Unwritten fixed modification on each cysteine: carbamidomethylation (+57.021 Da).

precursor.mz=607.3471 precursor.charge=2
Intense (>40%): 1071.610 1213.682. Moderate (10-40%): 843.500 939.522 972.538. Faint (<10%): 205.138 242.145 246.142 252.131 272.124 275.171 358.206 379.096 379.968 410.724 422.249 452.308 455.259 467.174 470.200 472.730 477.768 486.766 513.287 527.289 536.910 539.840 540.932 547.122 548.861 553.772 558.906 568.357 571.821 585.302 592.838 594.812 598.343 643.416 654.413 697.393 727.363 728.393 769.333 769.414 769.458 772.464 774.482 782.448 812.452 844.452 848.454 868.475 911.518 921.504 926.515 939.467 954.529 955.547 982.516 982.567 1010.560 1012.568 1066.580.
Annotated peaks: 275.17 [y(3)], 643.42 [y(6)], 772.46 [y(7)], 843.50 [y(8)], 422.25 [y(8)²⁺], 972.54 [y(9)], 486.77 [y(9)²⁺], 1071.61 [y(10)], 571.82 [y(11)²⁺], 242.15 [b(3)], 727.36 [b(7)], 939.52 [b(9)], 1010.56 [b(10)], 954.53 [y(9)-H2O], 477.77 [y(9)-H2O²⁺], 921.50 [b(9)-H2O], 911.52 [a(9)], 982.57 [a(10)], 598.34 [p-H2O²⁺], 1213.68 [p]
Proposed peptides: {"AAVEAERLVAGK": "99%"}
Mods: none
Chemical formula: C52H92N16O17
Source protein: Dolichyl-diphosphooligosaccharide--protein glycosyltransferase subunit 1 (RPN1, A0AAA9TFB6)
Residues: 660-671
Protein's organism: Bos taurus

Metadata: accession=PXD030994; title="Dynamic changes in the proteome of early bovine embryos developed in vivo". Sample source (organism): Bos taurus. Protease for the digest: trypsin. For these measurements the instrument was timsTOF Pro.